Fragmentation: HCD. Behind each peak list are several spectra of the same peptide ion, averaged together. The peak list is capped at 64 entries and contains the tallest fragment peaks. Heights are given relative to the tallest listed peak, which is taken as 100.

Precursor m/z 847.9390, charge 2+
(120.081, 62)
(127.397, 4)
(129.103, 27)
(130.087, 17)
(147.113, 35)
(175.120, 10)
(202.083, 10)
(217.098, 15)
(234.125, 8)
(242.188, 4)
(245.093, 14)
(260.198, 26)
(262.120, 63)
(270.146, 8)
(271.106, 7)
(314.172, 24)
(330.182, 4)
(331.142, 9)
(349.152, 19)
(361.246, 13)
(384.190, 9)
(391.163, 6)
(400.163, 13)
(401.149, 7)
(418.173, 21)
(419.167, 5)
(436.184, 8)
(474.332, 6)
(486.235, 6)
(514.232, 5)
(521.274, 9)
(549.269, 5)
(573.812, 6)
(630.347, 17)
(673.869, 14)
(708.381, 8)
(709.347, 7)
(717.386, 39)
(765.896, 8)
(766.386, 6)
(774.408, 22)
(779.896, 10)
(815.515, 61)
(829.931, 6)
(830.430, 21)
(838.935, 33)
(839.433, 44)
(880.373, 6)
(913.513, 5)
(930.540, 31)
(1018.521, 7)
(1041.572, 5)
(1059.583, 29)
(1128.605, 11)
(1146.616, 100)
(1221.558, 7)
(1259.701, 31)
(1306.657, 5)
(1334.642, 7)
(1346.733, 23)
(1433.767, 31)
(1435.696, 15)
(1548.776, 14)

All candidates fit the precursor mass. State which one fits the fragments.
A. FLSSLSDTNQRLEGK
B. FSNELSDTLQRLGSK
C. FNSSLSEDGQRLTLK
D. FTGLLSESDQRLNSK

The answer is C. Matched fragment ions of the b and y series: 3 for A, 6 for B, 24 for C and 3 for D.

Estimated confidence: firm
Fragment annotation:
  147.113 y1
  260.198 y2
  361.246 y3
  474.332 y4
  815.515 y7
  930.540 y8
  1059.583 y9
  1146.616 y10
  573.812 y10^2
  1259.701 y11
  1346.733 y12
  673.869 y12^2
  1433.767 y13
  717.386 y13^2
  774.408 y14^2
  262.120 b2
  349.152 b3
  436.184 b4
  549.269 b5
  880.373 b8
  1221.558 b11
  1334.642 b12
  1435.696 b13
  1548.776 b14
  129.103 y1-H2O
  130.087 y1-NH3
  242.188 y2-H2O
  913.513 y8-NH3
  1041.572 y9-H2O
  1128.605 y10-H2O
  708.381 y13-H2O^2
  245.093 b2-NH3
  331.142 b3-H2O
  418.173 b4-H2O
  709.347 b13-H2O^2
  234.125 a2
  521.274 a5
  1306.657 a12
  838.935 parent-H2O^2
  839.433 parent-NH3^2
  202.083 int. NS
  120.081 imm. F